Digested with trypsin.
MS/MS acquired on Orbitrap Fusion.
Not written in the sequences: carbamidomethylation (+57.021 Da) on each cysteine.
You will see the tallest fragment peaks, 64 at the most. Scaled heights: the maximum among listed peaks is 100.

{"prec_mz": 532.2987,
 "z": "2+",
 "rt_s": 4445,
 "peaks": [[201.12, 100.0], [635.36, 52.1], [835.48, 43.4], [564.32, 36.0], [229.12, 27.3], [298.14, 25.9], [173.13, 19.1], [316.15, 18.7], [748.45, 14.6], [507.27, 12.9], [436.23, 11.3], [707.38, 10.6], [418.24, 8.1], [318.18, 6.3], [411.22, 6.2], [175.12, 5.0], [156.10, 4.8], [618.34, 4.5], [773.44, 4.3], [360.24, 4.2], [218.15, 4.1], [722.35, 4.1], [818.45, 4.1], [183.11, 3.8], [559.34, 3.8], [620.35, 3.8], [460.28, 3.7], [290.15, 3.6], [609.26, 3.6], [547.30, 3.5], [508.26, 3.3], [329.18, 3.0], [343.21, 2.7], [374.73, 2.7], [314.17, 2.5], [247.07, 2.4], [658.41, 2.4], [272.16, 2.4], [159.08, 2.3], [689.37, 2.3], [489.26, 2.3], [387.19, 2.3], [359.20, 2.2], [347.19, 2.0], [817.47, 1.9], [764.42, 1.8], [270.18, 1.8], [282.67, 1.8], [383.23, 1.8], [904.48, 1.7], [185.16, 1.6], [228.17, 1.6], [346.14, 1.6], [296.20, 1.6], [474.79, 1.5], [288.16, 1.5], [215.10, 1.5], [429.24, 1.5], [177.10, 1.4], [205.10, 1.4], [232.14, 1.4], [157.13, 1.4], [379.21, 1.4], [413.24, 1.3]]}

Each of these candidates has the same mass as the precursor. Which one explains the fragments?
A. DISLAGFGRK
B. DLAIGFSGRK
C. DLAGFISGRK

Pick A, DISLAGFGRK.

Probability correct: 99%
Fragment matches: y3+ (360.24); y5+ (564.32); y5++ (282.67); y6+ (635.36); y6++ (318.18); y7+ (748.45); y7++ (374.73); y8+ (835.48); y8++ (418.24); y9++ (474.79); b2+ (229.12); b3+ (316.15); b4+ (429.24); y3-NH3+ (343.21); y5-NH3+ (547.30); y6-NH3+ (618.34); y8-H2O+ (817.47); y8-NH3+ (818.45); b3-H2O+ (298.14); b4-H2O+ (411.22); a2+ (201.12); a3+ (288.16); internal-GF-CO (177.10); internal-GF (205.10); internal-SLA (272.16); internal-SLAG (329.18)